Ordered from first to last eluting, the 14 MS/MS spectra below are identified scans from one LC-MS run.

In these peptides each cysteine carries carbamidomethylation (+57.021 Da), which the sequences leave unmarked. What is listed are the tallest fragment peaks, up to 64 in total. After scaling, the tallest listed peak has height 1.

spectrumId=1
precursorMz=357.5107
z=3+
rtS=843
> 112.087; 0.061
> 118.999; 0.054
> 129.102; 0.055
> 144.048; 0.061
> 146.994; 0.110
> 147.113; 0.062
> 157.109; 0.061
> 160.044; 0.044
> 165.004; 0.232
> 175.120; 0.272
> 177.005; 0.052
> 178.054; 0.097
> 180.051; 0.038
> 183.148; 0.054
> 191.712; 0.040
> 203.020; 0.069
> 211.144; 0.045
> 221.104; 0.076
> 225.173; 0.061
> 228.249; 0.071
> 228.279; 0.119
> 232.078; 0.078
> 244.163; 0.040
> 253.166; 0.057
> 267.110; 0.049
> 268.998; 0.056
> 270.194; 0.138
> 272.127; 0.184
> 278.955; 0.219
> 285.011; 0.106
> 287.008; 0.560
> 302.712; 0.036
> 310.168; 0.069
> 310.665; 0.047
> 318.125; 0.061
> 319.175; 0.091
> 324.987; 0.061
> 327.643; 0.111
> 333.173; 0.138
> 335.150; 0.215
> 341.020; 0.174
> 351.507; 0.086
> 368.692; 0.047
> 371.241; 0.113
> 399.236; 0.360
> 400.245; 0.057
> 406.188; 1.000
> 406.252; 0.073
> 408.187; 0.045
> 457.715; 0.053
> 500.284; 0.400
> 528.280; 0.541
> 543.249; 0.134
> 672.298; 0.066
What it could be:
1. RLEEHACR (almost certain)
Chemical formula: C42H71N17O14S
Bond coverage: 7 of 7
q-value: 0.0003
Precursor neutral mass: 1069.510 Da
Peak labels: {"immonium R-NH3": 112.087, "y1-H2O": 157.109, "y1": 175.120, "internal AC": 232.078, "b2-NH3": 253.166, "internal EH": 267.110, "b2": 270.194, "y4(2+)": 272.127, "y2-NH3": 318.125, "y5-H2O(2+)": 327.643, "b5(2+)": 333.173, "y2": 335.150, "p-H2O(3+)": 351.507, "b6(2+)": 368.692, "a3": 371.241, "b3": 399.236, "y3": 406.188, "y7(2+)": 457.715, "a4": 500.284, "b4": 528.280, "y4": 543.249, "y5": 672.298}

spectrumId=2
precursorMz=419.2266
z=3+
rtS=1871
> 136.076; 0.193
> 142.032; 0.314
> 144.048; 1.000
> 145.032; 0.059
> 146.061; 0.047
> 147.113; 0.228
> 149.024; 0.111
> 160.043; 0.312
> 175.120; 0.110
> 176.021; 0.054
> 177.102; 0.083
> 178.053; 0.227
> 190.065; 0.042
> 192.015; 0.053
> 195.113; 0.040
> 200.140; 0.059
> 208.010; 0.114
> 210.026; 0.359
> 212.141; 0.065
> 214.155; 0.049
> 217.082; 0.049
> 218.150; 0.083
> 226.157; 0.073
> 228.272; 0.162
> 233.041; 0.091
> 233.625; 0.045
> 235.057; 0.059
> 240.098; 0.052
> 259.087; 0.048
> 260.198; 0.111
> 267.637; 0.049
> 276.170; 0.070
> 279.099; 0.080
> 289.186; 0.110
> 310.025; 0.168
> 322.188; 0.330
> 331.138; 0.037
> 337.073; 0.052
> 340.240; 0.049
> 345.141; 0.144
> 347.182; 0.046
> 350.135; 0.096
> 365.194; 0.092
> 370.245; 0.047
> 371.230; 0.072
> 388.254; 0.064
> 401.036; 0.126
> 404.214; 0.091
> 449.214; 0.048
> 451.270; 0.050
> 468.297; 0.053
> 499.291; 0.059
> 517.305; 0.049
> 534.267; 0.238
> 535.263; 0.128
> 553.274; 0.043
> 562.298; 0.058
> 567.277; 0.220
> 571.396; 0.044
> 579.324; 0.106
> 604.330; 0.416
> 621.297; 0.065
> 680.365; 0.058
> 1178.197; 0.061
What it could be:
1. NIHSTVSEQLK (almost certain)
Chemical formula: C53H90N16O19
Bond coverage: 7 of 10
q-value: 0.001
Precursor neutral mass: 1254.658 Da
Peak labels: {"y1": 147.113, "a2": 200.140, "y2": 260.198, "b3-H2O": 347.182, "b3": 365.194, "y3-H2O": 370.245, "y3-NH3": 371.230, "y3": 388.254, "y4-H2O": 499.291, "y4": 517.305, "b5-H2O": 535.263, "b5": 553.274, "y5": 604.330}

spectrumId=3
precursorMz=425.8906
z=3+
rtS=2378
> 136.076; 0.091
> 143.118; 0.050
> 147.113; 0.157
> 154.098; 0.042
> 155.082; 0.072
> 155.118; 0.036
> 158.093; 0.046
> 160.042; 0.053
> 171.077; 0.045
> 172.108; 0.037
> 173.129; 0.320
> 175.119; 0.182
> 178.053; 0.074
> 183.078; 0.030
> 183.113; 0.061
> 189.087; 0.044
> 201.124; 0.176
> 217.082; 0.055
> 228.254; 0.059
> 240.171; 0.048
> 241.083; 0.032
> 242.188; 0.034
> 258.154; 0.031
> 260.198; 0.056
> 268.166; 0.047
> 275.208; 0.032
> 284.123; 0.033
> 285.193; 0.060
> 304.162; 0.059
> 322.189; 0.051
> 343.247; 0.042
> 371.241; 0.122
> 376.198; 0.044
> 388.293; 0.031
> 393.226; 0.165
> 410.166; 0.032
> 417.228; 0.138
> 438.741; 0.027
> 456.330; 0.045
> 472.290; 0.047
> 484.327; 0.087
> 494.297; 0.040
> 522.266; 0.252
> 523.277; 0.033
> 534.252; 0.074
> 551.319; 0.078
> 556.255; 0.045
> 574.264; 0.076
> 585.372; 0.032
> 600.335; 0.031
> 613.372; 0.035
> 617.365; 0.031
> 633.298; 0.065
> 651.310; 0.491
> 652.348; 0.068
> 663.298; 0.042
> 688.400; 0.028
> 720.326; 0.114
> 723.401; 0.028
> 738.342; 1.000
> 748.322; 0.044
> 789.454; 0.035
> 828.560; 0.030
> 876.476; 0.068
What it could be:
1. RTLLEETEER (highly likely)
Chemical formula: C52H90N16O21
Bond coverage: 7 of 9
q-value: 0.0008
Precursor neutral mass: 1274.650 Da
Peak labels: {"y1-NH3": 158.093, "y1": 175.119, "b2": 258.154, "y2": 304.162, "a3": 343.247, "b3": 371.241, "a4": 456.330, "b4": 484.327, "y4": 534.252, "a5": 585.372, "b5": 613.372, "y5": 663.298}

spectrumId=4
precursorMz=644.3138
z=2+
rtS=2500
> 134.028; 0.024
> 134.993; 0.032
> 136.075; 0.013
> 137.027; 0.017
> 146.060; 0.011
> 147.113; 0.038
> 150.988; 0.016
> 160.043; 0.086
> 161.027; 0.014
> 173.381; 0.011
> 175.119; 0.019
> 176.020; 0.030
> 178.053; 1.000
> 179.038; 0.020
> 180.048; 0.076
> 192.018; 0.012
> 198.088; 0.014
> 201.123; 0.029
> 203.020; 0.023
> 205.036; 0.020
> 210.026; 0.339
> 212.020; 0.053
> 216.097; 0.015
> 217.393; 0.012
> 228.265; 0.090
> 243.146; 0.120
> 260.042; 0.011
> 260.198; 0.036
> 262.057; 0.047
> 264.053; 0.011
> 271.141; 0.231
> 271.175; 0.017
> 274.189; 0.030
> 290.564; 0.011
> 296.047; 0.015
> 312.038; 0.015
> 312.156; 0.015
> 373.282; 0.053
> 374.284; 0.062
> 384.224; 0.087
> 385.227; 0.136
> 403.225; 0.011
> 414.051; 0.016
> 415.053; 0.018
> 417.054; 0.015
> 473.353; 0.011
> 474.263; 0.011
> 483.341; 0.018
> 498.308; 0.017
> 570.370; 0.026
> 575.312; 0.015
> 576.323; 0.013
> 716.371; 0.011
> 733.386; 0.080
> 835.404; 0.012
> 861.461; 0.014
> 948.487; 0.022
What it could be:
1. (-17.03)-QEVSQGTTAEVR (highly likely)
Chemical formula: C52H86N16O22
Bond coverage: 7 of 11
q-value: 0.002
Precursor neutral mass: 1286.613 Da
Peak labels: {"y1": 175.119, "y2": 274.189, "a3": 312.156, "y3": 403.225, "y4": 474.263, "y5": 575.312, "y7-NH3": 716.371, "y7": 733.386, "y9": 948.487}

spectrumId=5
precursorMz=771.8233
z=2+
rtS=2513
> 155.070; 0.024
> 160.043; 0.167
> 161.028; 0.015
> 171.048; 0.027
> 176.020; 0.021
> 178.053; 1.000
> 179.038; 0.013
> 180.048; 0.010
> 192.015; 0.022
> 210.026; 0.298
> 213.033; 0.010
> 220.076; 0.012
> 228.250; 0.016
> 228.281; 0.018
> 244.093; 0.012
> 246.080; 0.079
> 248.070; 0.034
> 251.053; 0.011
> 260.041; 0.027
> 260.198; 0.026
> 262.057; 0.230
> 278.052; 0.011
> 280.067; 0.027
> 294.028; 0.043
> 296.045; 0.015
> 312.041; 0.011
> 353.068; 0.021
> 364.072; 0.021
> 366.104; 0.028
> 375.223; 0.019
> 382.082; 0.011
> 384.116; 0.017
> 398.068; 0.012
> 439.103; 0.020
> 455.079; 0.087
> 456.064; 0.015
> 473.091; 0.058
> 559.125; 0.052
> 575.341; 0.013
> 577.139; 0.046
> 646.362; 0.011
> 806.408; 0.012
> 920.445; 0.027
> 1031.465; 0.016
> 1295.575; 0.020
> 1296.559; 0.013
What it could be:
1. SCSCQNCASLDIK (highly likely)
Chemical formula: C58H99N19O24S3
Bond coverage: 6 of 12
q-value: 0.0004
Precursor neutral mass: 1541.632 Da
Peak labels: {"a2": 220.076, "b2": 248.070, "y2": 260.198, "y3": 375.223, "y5": 575.341, "y7": 806.408, "y8": 920.445, "y11": 1295.575}

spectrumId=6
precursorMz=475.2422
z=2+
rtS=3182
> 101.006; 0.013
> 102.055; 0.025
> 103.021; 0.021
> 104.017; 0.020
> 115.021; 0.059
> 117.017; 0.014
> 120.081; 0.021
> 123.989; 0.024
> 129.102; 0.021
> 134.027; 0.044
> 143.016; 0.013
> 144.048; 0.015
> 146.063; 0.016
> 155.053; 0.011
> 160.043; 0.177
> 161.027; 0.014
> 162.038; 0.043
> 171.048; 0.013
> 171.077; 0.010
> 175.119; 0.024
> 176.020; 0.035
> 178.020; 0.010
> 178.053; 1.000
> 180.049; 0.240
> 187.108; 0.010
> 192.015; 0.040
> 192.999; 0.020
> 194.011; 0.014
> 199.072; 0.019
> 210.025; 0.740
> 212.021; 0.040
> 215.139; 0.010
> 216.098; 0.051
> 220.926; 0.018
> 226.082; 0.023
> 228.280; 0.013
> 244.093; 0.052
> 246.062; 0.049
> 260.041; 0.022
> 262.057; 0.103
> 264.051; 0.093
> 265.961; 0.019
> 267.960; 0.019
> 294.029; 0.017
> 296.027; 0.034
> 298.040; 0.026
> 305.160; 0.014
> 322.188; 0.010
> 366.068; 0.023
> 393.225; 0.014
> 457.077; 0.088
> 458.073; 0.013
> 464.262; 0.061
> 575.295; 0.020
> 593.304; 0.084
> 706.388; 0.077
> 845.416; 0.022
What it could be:
1. NEIEAAFR (highly likely)
Chemical formula: C41H64N12O14
Bond coverage: 6 of 7
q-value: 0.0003
Precursor neutral mass: 948.470 Da
Peak labels: {"immonium E": 102.055, "immonium F": 120.081, "y1": 175.119, "a2": 216.098, "b2-H2O": 226.082, "b2": 244.093, "y2-NH3": 305.160, "y2": 322.188, "y3": 393.225, "y4": 464.262, "y5-H2O": 575.295, "y5": 593.304, "y6": 706.388}

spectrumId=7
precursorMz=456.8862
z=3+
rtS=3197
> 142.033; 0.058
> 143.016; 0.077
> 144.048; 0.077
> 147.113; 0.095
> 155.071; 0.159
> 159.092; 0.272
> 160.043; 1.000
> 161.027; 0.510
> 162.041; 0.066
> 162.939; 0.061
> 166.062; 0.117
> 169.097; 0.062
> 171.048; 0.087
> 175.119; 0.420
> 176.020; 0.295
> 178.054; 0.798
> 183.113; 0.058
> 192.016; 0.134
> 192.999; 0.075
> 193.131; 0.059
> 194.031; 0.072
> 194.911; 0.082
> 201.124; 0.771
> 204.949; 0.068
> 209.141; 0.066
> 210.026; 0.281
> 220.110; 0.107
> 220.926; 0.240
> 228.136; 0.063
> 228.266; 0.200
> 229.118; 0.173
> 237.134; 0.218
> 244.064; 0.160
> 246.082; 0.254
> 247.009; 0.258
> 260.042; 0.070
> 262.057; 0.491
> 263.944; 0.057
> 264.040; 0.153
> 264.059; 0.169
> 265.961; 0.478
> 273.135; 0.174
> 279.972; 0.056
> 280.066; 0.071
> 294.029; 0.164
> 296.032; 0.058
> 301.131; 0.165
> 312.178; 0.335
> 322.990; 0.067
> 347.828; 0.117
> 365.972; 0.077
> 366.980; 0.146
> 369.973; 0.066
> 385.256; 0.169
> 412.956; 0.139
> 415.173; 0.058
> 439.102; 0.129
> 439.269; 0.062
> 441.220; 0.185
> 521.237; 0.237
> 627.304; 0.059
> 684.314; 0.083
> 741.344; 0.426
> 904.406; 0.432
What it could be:
1. DLVHYGGWEHR (almost certain)
Chemical formula: C62H85N19O17
Bond coverage: 8 of 10
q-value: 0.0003
Precursor neutral mass: 1367.637 Da
Peak labels: {"immonium W": 159.092, "y1": 175.119, "a2": 201.124, "b2": 229.118, "internal GGW": 301.131, "y2": 312.178, "y8(3+)": 347.828, "internal HYGG": 415.173, "y3": 441.220, "y8(2+)": 521.237, "y4": 627.304, "y6": 741.344, "y7": 904.406}

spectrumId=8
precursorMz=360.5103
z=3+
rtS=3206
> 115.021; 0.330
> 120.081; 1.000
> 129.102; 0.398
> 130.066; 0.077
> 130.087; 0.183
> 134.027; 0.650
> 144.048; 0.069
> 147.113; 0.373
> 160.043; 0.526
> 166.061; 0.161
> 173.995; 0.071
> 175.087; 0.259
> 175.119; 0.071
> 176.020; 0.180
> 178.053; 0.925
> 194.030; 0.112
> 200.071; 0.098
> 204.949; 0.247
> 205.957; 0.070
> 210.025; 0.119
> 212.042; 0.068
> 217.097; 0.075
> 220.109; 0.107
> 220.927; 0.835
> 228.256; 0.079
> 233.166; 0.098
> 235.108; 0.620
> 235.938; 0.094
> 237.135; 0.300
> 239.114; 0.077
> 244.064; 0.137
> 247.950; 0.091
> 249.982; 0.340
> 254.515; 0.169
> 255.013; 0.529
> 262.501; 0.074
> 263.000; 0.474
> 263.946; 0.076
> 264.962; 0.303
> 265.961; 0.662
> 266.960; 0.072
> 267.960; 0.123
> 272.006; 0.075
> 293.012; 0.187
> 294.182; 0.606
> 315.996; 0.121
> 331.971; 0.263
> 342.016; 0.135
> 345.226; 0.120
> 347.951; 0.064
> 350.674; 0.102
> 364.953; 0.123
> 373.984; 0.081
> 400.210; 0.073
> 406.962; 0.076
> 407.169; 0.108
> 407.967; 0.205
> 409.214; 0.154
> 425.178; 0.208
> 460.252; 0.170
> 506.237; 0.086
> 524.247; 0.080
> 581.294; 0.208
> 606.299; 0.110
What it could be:
1. DFVHTADFK (almost certain)
Chemical formula: C50H70N12O15
Bond coverage: 4 of 8
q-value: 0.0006
Precursor neutral mass: 1078.509 Da
Peak labels: {"immonium F": 120.081, "y1-H2O": 129.102, "y1-NH3": 130.087, "y1": 147.113, "a2": 235.108, "y2": 294.182, "y6-H2O(2+)": 350.674, "y7-H2O(2+)": 400.210, "y3": 409.214, "internal HTAD": 425.178, "y5": 581.294}

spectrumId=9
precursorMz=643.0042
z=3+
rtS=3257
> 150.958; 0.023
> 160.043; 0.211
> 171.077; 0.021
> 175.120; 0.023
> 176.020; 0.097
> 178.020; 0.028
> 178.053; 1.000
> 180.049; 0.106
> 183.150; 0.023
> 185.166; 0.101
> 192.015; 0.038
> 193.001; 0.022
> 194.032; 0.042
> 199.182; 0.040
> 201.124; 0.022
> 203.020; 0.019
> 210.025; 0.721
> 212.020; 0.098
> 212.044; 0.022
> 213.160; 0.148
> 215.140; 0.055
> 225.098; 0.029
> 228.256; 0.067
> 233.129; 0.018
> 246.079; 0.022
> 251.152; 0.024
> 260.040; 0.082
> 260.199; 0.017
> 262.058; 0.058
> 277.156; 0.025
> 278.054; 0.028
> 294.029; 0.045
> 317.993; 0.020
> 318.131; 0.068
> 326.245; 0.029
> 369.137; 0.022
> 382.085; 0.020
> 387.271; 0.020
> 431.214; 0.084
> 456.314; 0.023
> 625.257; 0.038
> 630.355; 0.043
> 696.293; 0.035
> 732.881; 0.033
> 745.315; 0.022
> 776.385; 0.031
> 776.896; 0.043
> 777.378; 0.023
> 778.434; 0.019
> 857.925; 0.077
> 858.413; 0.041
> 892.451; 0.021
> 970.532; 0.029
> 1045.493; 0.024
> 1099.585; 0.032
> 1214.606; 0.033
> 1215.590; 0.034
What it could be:
1. VLYSHLDEPDKQDIVR (highly likely)
Chemical formula: C85H135N23O28
Bond coverage: 9 of 15
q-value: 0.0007
Precursor neutral mass: 1925.991 Da
Peak labels: {"y1": 175.120, "a2": 185.166, "b2": 213.160, "y3": 387.271, "y5": 630.355, "y12(2+)": 732.881, "y13(2+)": 776.385, "y14(2+)": 857.925, "y8": 970.532, "y9": 1099.585, "y10": 1214.606}

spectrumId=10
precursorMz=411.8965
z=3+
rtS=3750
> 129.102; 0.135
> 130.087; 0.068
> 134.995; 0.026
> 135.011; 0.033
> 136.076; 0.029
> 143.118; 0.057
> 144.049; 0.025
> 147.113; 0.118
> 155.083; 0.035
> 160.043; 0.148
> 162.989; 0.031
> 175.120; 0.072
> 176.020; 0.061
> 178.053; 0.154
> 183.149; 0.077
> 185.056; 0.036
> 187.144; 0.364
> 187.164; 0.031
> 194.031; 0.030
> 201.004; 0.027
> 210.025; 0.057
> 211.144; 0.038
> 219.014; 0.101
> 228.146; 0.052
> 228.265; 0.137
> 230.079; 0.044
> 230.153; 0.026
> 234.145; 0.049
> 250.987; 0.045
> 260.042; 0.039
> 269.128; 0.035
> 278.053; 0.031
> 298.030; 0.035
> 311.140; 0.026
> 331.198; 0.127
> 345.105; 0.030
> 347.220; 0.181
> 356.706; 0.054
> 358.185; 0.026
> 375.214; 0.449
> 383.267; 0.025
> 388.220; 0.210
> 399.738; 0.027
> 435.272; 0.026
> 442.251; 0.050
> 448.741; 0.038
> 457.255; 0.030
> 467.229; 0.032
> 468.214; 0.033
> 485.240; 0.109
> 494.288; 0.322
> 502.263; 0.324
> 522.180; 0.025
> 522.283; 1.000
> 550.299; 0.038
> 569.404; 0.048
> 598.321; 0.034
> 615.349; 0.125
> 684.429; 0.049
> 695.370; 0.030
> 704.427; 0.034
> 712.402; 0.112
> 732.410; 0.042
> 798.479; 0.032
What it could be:
1. RAFFPLNGPSK (almost certain)
Chemical formula: C58H88N16O14
Bond coverage: 9 of 10
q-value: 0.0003
Precursor neutral mass: 1232.668 Da
Peak labels: {"y1-H2O": 129.102, "y1-NH3": 130.087, "y1": 147.113, "internal GP": 155.083, "internal PL-CO": 183.149, "internal PL": 211.144, "b2": 228.146, "y2": 234.145, "y3": 331.198, "a3": 347.220, "y7(2+)": 356.706, "b3-NH3": 358.185, "b3": 375.214, "y4": 388.220, "y5-NH3": 485.240, "a4": 494.288, "y5": 502.263, "b4": 522.283, "y6-NH3": 598.321, "y6": 615.349, "y7-NH3": 695.370, "y7": 712.402}

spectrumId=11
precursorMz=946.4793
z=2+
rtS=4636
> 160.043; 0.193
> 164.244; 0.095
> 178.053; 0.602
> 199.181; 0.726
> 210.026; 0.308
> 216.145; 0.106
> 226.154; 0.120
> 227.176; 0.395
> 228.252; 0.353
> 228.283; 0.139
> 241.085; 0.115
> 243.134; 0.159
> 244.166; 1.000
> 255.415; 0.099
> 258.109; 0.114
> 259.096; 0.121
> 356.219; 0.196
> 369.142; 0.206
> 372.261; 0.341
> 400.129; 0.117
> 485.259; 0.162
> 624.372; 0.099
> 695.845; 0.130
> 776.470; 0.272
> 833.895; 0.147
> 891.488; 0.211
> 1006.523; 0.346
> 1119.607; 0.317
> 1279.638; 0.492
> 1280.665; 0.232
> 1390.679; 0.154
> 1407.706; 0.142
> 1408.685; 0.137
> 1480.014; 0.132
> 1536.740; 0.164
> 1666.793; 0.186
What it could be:
1. ILEEQCLDDGFSLKPK (almost certain)
Chemical formula: C83H134N20O28S
Bond coverage: 10 of 15
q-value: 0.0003
Precursor neutral mass: 1890.944 Da
Peak labels: {"a2": 199.181, "y2-H2O": 226.154, "b2": 227.176, "internal LE": 243.134, "y2": 244.166, "internal EQ": 258.109, "b3": 356.219, "y3": 372.261, "b4": 485.259, "y12-NH3(2+)": 695.845, "y7": 776.470, "y8": 891.488, "y9": 1006.523, "y10": 1119.607, "y11": 1279.638, "y12-NH3": 1390.679, "y12": 1407.706, "y13": 1536.740}

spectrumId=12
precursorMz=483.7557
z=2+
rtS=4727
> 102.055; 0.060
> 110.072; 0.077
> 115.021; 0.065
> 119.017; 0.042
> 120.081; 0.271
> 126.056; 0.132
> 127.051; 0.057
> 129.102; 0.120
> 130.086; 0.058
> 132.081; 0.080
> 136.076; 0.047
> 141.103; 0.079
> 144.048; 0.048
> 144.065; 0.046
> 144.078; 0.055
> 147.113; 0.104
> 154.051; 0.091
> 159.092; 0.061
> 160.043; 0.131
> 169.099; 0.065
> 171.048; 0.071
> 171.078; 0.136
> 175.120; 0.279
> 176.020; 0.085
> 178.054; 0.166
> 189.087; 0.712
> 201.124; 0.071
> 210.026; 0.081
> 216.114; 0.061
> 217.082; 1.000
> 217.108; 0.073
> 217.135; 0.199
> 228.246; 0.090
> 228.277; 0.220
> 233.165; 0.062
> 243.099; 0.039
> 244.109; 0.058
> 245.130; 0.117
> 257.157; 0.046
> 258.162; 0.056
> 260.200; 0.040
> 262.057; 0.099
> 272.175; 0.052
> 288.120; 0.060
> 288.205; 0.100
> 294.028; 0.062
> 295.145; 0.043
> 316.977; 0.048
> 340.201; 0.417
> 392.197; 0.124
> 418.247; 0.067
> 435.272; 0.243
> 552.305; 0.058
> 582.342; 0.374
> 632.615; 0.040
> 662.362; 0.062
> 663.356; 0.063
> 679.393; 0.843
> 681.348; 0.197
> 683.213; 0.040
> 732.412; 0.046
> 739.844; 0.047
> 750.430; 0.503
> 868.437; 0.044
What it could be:
1. SEAPFFIR (almost certain)
Chemical formula: C46H67N11O12
Bond coverage: 6 of 7
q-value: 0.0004
Precursor neutral mass: 965.497 Da
Peak labels: {"immonium E": 102.055, "immonium F": 120.081, "internal AP-CO": 141.103, "internal AP": 169.099, "y1": 175.120, "a2": 189.087, "b2": 217.082, "internal PF-CO": 217.135, "internal PF": 245.130, "b3": 288.120, "y2": 288.205, "internal FF": 295.145, "y5(2+)": 340.201, "internal PFF": 392.197, "y3-NH3": 418.247, "y3": 435.272, "y4": 582.342, "y5-NH3": 662.362, "y5": 679.393, "y6": 750.430}

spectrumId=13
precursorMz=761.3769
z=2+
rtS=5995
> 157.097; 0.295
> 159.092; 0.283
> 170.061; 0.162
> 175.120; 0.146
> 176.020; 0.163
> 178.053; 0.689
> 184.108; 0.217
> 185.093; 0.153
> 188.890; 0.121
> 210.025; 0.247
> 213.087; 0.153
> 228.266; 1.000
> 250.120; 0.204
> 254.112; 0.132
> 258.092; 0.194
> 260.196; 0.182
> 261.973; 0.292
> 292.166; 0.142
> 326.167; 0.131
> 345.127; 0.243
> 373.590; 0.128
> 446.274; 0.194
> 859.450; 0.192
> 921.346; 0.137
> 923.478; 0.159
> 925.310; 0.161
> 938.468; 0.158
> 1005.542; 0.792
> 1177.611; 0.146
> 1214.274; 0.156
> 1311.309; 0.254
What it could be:
1. SPCTAPDISFWIK (highly likely)
Chemical formula: C70H104N16O20S
Bond coverage: 5 of 12
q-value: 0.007
Precursor neutral mass: 1520.739 Da
Peak labels: {"a2": 157.097, "immonium W": 159.092, "b2": 185.093, "y2": 260.196, "b3": 345.127, "y3": 446.274, "y8": 1005.542, "y10": 1177.611}

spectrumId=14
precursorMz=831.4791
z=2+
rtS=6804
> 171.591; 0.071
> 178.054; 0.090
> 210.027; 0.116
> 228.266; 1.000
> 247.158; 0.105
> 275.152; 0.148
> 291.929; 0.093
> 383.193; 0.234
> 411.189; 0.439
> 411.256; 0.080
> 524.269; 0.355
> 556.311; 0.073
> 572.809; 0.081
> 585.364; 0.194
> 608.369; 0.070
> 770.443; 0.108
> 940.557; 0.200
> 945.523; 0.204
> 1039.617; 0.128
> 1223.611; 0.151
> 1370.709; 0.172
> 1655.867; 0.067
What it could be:
1. (-17.03)-QADILVVGIGQPELVK (highly likely)
Chemical formula: C76H128N18O23
Bond coverage: 6 of 15
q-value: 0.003
Precursor neutral mass: 1660.944 Da
Peak labels: {"a4": 383.193, "b4": 411.189, "b5": 524.269, "y5": 585.364, "y7": 770.443, "y9": 940.557, "y10": 1039.617}

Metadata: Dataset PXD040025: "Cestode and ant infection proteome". Sample source (organism): Temnothorax nylanderi. Haemolymph in ammonium bicarbonate, reduced (DTT), alkylated (iodoacetamide), LysC/trypsin digested, C18 StageTip; nanoLC 50 cm C18, 90 min gradient, Orbitrap Exploris 480 Top20 DDA with HCD. Enzymatic digestion was performed using trypsin. Fragmentation by HCD.